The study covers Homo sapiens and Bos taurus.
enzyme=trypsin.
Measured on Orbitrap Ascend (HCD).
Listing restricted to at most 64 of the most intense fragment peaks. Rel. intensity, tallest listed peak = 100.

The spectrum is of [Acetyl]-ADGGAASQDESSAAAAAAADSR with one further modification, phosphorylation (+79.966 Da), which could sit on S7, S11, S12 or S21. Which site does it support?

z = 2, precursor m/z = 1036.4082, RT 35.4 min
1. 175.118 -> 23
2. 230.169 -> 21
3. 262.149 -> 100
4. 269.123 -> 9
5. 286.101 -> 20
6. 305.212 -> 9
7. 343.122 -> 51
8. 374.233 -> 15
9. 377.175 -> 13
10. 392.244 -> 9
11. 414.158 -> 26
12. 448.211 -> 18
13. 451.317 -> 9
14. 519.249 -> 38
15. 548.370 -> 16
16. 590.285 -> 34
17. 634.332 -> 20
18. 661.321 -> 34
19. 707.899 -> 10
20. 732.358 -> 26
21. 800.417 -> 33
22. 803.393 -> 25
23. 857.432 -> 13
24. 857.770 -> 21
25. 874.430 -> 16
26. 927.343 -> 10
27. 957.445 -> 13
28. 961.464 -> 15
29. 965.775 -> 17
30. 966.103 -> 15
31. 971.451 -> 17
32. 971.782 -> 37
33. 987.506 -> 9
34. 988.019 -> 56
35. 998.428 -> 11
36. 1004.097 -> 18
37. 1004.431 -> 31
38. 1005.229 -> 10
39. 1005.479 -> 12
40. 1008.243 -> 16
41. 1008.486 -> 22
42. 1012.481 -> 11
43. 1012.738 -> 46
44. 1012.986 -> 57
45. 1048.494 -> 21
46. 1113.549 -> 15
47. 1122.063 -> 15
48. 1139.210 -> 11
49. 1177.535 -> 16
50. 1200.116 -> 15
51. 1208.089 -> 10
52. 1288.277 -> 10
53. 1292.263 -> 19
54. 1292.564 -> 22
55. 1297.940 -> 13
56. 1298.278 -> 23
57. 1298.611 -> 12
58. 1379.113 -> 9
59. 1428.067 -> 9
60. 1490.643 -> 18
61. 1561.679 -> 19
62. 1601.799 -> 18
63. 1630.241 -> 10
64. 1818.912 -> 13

Checked against y12 at 1048.494, y13 at 1177.535 and y14 at 1292.564: S7 fits, no fit for S11. Compatible with y12 at 1048.494, y13 at 1177.535 and y14 at 1292.564: S7. Not compatible: S12. A fit to y2 at 262.149, y5 at 519.249 and y6 at 590.285 is obtained with S7 and not with S21. Assigned site S7: [Acetyl]-ADGGAAS[Phospho]QDESSAAAAAAADSR.

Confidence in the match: 99%
Peak assignments: y1 at 175.118, y2 at 262.149, b3 at 286.101, b4 at 343.122, y3 at 377.175, b5 at 414.158, y4 at 448.211, y5 at 519.249, y6 at 590.285, y7 at 661.321, y8 at 732.358, y9 at 803.393, y10 at 874.430, y11 at 961.464, y12 at 1048.494, y13 at 1177.535, y14 at 1292.564